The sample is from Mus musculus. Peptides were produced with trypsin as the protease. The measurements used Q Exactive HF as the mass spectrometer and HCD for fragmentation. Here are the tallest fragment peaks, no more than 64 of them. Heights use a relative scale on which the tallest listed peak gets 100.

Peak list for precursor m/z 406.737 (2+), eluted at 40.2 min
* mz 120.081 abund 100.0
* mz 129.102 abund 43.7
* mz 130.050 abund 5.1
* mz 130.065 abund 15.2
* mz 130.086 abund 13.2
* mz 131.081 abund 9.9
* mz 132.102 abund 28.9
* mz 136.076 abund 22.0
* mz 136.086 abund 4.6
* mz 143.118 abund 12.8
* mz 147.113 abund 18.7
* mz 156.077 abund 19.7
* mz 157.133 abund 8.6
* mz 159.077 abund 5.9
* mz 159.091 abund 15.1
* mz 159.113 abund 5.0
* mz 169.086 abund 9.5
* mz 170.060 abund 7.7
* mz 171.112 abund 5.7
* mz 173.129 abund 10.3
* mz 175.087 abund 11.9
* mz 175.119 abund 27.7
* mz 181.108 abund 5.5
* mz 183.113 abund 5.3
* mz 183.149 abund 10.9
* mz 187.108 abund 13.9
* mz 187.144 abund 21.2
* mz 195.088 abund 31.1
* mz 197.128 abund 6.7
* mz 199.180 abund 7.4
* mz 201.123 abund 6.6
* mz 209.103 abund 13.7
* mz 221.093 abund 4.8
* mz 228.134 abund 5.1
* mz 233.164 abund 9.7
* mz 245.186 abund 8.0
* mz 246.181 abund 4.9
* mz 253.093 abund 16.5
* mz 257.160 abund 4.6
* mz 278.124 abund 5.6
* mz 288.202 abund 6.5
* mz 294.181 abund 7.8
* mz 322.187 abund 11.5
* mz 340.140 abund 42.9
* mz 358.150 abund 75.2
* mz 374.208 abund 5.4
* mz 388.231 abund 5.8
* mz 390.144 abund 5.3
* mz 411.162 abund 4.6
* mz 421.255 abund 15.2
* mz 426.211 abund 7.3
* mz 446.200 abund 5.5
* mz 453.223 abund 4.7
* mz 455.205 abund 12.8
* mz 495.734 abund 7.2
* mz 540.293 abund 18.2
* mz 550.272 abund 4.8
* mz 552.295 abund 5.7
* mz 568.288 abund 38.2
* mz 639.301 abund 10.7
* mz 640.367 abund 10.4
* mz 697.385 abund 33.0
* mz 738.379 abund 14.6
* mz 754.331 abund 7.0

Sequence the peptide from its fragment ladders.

The precursor's neutral mass is 811.459 Da, given m/z 406.737 and charge 2+.

b ladder as read from the N-terminus, with a proton (1.007) as the base:
b2 195.088: +194.081 = a gap (could be G + H, in either order)
b3 358.150: +163.062 = Y
b4 455.205: +97.055 = P
b5 568.288: +113.083 = L/I
From the final b ion to the full peptide (MH+, water subtracted): 226.17 = a mass that would fit L/I + L/I

Sequence with mass gaps: [gap 194.081]YPL[gap 226.17]. Any L could be I.

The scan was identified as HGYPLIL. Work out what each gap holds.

194.081 = HG (calculated 194.080)
226.17 = IL (calculated 226.168)
The peptide's calculated mass is 811.459 Da.

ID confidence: 0.95
Labelled peaks: y1 132.102, immonium Y 136.076, b2 195.088, y2 245.186, b3-H2O 340.140, b3 358.150, int YPL 374.208, b4 455.205, a5 540.293, b5-H2O 550.272, b5 568.288